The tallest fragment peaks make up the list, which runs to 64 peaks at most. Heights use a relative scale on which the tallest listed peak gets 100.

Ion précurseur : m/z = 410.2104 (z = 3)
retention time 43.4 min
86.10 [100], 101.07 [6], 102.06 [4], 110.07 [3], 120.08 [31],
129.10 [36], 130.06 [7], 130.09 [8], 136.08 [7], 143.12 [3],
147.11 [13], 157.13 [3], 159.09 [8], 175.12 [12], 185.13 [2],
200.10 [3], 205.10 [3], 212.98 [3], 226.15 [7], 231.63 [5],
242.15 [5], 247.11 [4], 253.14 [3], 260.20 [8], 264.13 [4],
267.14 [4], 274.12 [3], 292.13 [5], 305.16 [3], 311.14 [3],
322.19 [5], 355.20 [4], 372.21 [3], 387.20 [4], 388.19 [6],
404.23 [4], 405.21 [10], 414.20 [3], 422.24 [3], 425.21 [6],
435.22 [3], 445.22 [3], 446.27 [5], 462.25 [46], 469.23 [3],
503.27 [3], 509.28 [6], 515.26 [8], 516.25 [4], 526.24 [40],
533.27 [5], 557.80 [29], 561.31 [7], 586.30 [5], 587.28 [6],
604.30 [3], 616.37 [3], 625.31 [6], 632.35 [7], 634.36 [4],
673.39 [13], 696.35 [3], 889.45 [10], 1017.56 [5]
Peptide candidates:
1) QYLQAVGM(+15.99)FR: confident
Formula: C55H85N15O15S
Calculated monoisotopic mass: 1227.6070 Da
Precursor error: +1.9 ppm
Share of listed intensity explained: 59%
Bonds covered: 8 of 9
From protein: Cytoplasmic aconitate hydratase (ACO1, Q0VCU1)
Residues whose order the peaks leave open: Q1-Y2
Assigned peaks:
y1 175.12
y2 322.19
y3 469.23
y4 526.24
y5 625.31
y6 696.35
b2 292.13
b3 405.21
b4 533.27
b5 604.30
y2-NH3 305.16
y4-CH4SO 462.25
y5-CH4SO 561.31
y6-CH4SO 632.35
b2-H2O 274.12
b3-H2O 387.20
b3-NH3 388.19
b4-H2O 515.26
b4-NH3 516.25
b5-H2O 586.30
b5-NH3 587.28
a1 101.07
a2 264.13
int QA 200.10
int LQ 242.15
imm. L/I 86.10
imm. F 120.08
imm. Y 136.08

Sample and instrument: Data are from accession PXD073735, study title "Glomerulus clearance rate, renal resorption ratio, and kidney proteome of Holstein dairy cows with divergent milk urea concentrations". Sampled organism(s): Bos taurus. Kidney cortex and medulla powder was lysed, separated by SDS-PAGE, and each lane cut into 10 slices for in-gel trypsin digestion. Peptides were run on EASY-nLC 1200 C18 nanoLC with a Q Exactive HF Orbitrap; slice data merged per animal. Sample details: strain: German Holstein; material: kidney cortex and medulla; medium: total mixed ration, 15% crude protein. The peptides result from digestion with trypsin. MS instrument: Q Exactive HF.